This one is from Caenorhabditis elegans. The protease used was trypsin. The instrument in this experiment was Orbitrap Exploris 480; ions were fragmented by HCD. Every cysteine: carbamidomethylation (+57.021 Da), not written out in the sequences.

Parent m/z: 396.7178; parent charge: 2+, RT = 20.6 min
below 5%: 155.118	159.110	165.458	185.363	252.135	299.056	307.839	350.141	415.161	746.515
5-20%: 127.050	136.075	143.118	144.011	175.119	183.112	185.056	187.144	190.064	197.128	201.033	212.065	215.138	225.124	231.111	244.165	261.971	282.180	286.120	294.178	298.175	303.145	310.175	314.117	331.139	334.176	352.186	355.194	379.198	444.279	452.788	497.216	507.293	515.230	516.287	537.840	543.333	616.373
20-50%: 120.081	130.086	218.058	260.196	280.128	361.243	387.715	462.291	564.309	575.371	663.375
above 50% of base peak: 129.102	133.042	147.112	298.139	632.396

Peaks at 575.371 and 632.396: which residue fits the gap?
The gap comes to 57.025. The residue that fits is glycine (G), residue mass 57.021.

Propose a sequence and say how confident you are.
- CGLTTLK, 99%

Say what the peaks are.
147.112: y1
260.196: y2
361.243: y3
462.291: y4
575.371: y5
632.396: y6
218.058: b2
331.139: b3
129.102: y1-H2O
130.086: y1-NH3
444.279: y4-H2O
515.230: b5-H2O
133.042: a1
190.064: a2
303.145: a3
387.715: precursor-H2O(2+)
187.144: internal-LT-CO
197.128: internal-LT-H2O
215.138: internal-LT

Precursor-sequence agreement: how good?
The deviation from the calculated m/z of 396.7178 is -0.1 ppm.